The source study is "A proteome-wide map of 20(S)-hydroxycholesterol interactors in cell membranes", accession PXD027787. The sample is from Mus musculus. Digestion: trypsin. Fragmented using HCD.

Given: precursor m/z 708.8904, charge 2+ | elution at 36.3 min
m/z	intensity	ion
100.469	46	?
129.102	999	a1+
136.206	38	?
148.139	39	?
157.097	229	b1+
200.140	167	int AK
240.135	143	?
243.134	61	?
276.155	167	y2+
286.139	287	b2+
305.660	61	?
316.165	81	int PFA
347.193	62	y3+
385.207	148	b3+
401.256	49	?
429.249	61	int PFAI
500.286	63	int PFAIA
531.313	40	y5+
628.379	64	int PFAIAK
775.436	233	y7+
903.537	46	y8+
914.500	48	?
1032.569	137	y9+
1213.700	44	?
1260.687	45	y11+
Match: (+43.01)-IEVEKPFAIAKE
Match confidence: 90%
Modified residues: carbamylation on the N-terminus
Formula: C65H105N15O20
Backbone bonds with an ion: 8 of 11
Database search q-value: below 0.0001
Neutral mass: 1415.766 Da
Stretches of unproven order: P6-F7, A8-I9, K11-E12